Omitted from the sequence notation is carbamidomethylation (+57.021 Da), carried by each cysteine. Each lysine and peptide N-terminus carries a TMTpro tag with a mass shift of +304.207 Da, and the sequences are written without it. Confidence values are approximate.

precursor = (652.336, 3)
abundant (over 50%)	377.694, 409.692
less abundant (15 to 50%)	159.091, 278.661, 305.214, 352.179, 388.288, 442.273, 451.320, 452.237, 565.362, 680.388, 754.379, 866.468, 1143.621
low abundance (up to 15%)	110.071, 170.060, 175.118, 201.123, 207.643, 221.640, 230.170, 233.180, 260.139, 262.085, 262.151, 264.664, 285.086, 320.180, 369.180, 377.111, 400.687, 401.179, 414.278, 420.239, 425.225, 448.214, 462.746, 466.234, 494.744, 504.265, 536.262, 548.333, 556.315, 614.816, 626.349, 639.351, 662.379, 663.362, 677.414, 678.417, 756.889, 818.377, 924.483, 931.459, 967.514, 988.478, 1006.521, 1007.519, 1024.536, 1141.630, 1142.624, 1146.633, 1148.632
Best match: HNM[+15.9949]DIGTWDNK
Confidence: 0.99
Formula: C72[13C]14H133N19[15N]4O26S | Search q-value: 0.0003 | Neutral mass: 1953.986 Da
Ion assignments: y1 (451.320) | y2 (565.362) | y3 (680.388) | y4 (866.468) | y5 (967.514) | y6 (1024.536) | b1 (442.273) | b1++ (221.640) | b2 (556.315) | b2++ (278.661) | b3++ (352.179) | b4 (818.377) | b4++ (409.692) | b5 (931.459) | b5++ (466.234) | b6 (988.478) | b6++ (494.744) | y2-NH3 (548.333) | y3-H2O (662.379) | y3-NH3 (663.362) | y4-NH3++ (425.225) | y6-H2O (1006.521) | y6-NH3 (1007.519) | b3-CH4SO (639.351) | b4-CH4SO (754.379) | b4-H2O++ (400.687) | b4-NH3++ (401.179) | b6-CH4SO (924.483) | b7-H2O++ (536.262) | a1 (414.278) | internal-NM[+15.9949] (262.085) | internal-NM[+15.9949]D (377.111) | imm. H (110.071) | imm. W (159.091) | cleaved tag (305.214)

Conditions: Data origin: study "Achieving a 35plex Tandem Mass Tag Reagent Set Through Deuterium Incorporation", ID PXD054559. Sample from Homo sapiens. Experimental condition: material: cells. Digestion was done with trypsin. Method used for fragmentation: HCD.